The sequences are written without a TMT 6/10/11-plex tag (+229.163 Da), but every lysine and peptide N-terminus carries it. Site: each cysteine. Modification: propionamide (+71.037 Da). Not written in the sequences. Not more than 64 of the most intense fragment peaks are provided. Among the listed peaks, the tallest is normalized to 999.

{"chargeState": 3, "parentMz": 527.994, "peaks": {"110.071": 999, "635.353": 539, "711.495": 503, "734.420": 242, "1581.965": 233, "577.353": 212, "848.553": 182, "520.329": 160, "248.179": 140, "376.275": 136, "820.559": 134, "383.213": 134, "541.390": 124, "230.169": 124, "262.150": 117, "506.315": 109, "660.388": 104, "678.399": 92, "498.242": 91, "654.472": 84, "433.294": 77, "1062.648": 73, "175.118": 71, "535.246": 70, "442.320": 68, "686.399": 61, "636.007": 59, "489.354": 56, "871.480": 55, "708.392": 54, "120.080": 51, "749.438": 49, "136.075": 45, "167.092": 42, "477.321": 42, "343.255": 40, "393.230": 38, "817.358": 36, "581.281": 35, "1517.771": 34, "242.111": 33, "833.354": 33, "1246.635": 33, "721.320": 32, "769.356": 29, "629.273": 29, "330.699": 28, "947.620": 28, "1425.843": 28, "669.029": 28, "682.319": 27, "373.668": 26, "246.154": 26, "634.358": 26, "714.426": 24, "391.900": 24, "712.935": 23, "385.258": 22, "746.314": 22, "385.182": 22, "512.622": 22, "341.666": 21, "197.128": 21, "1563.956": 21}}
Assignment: VLVLGHGVSDK (prob. 0.35); or VLVLHGGVSDK (prob. 0.25); or VLVLHGVGSDK (prob. 0.10)
Two adjacent residues could be the other way round.
Neutral mass: 1580.960 Da
Matched peaks under the best match:
| m/z | ion |
|---|---|
| 110.071 | imm(H) |
| 230.169 | tag ion |
| 246.154 | y2^2 |
| 376.275 | y1 |
| 442.320 | b2 |
| 541.390 | b3 |
| 654.472 | b4 |
| 711.495 | b5 |
| 734.420 | y5 |
| 820.559 | a6 |
| 848.553 | b6 |
| 871.480 | y6 |
| 1581.965 | precursor |

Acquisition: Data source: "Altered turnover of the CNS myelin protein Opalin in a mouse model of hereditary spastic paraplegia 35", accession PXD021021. The sample analysed here came from Mus musculus. Sample details: material: brain myelin; mixed conditions: wild type and FA2H knockout at 6, 13 and 17 months. The enzyme used for digestion was trypsin. Spectra from LTQ Orbitrap Velos. The peak lists were processed by MaxQuant, which moves fragments of known charge to their 1+ m/z.